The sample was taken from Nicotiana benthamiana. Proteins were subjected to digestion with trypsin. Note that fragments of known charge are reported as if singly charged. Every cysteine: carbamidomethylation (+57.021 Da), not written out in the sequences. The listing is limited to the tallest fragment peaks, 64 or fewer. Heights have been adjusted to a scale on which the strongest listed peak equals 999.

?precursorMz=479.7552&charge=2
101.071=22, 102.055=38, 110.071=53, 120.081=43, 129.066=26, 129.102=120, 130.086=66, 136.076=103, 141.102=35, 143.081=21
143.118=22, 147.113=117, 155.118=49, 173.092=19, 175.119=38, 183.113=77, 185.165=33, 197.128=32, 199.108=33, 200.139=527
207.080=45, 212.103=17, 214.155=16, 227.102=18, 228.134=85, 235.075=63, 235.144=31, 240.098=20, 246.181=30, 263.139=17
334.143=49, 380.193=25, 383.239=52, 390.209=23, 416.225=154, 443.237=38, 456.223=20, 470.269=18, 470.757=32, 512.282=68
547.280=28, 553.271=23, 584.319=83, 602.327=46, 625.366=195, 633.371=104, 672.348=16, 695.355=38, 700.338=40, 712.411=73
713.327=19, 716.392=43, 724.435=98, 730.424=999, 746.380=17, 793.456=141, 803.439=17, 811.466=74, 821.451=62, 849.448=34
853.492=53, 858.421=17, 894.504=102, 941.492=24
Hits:
#1 M[+15.9949]SVLEHVK	99%
PTMs: oxidation on M1
Error: +0.5 ppm
Intensity explained: 27%
Bond coverage: 7 of 7
Observed mass: 957.496 Da
Residues the ladder does not order: none
Labelled peaks: {"y1": 147.11, "y2": 246.18, "y3": 383.24, "y4": 512.28, "y5": 625.37, "y6": 724.44, "y7": 811.47, "b2": 235.08, "b3": 334.14, "b6": 713.33, "y1-H2O": 129.10, "y1-NH3": 130.09, "y7-H2O": 793.46, "a2": 207.08, "LEH internal": 380.19, "E immonium": 102.06, "H immonium": 110.07}